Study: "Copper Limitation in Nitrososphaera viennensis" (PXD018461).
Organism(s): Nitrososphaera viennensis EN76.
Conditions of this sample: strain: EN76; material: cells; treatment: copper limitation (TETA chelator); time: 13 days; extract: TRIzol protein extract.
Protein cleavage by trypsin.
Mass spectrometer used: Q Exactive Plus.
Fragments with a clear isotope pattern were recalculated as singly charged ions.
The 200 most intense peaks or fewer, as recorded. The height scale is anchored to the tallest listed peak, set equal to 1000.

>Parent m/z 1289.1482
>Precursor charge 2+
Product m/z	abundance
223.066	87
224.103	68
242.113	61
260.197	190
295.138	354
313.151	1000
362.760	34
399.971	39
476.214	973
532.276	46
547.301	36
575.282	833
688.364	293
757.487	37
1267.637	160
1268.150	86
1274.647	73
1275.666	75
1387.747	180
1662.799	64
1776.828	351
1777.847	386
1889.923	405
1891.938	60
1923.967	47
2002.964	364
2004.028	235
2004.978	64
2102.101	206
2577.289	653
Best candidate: (+43.01)-PTAYVLINC(+57.02)DLGSEEDIIRDLK (85%)
Molecular formula: C111H181N29O39S
Monoisotopic mass: 2576.2792 Da
Intensity explained: 74%
Cleavages seen: 11 of 21
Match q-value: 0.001
Source protein: Putative transcriptional regulator, AsnC family (NVIE_029150, A0A060HVW9)
Matched peaks:
260.197  y2
757.487  y6
1274.647  y11
1387.747  y12
1662.799  y14
1776.828  y15
1889.923  y16
242.113  b2
313.151  b3
476.214  b4
575.282  b5
688.364  b6
224.103  b2-H2O
295.138  b3-H2O
2577.289  precursor